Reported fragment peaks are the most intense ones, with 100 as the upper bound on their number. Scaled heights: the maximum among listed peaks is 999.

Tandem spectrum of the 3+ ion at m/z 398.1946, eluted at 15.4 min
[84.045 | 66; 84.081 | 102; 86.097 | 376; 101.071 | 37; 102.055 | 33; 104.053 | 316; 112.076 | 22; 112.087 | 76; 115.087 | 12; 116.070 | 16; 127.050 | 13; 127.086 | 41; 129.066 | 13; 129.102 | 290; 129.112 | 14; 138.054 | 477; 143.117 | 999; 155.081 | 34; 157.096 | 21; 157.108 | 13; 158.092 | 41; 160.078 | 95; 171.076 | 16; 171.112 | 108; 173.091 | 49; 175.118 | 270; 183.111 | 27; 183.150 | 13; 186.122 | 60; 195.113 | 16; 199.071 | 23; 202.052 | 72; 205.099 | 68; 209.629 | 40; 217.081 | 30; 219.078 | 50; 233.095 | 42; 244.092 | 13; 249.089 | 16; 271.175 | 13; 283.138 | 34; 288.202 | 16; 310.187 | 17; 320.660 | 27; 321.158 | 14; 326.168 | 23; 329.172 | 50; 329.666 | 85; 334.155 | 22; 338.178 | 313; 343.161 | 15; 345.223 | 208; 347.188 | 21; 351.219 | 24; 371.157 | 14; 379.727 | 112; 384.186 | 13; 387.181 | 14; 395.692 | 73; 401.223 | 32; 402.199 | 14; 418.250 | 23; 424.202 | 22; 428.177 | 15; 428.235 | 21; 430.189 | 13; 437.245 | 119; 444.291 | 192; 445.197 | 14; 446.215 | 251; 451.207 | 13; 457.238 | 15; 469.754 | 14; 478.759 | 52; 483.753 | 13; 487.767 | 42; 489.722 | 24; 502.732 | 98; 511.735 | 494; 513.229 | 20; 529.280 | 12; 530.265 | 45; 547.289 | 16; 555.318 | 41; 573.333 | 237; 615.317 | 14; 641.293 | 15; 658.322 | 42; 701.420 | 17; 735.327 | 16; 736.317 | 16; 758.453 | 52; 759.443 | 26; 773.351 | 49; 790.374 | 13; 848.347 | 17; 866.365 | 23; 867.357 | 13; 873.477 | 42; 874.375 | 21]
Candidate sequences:
1. GIMTDQESRR	0.99
Monoisotopic mass: 1191.5666 Da; Error: -3.9 ppm; Source protein: Small ribosomal subunit protein uS8 (rpsH, A0A0K2G9M0); Species: Nitrospira moscoviensis; Precursor neutral mass: 1191.562 Da
Interpreted peaks: 175.118 = y1 +R, 418.250 = y3 +SR, 209.629 = y3^2, 547.289 = y4 +E, 338.178 = y5^2 +Q, 790.374 = y6 +D, 395.692 = y6^2, 446.215 = y7^2 +T, 511.735 = y8^2 +M, 171.112 = b2 +GI, 157.108 = y1-H2O, 158.092 = y1-NH3, 401.223 = y3-NH3, 529.280 = y4-H2O, 530.265 = y4-NH3, 658.322 = y5-NH3, 329.172 = y5-H2O^2, 329.666 = y5-NH3^2, 773.351 = y6-NH3, 387.181 = y6-NH3^2, 502.732 = y8-H2O^2, 143.117 = a2, 199.071 = int. TD-H2O, 205.099 = int. MT-CO, 217.081 = int. TD, 233.095 = int. MT, 244.092 = int. DQ, 84.045 = imm E-H2O, 86.097 = imm L/I, 101.071 = imm Q, 102.055 = imm E, 104.053 = imm M, 112.087 = imm R-NH3, 129.112 = imm R

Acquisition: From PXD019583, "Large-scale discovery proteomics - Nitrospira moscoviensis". The sample was sourced from Nitrospira moscoviensis. Sample conditions: run type: fraction series; strain: M-1; genome: NZ_CP011801.1; material: cells; medium: NOB mineral salts medium with nitrite; setting: membrane bioreactor, steady state; extract: soluble protein fraction, high pH reversed-phase fractionated; fraction: high pH fraction 2. The sample was digested using trypsin. Recorded on Q Exactive.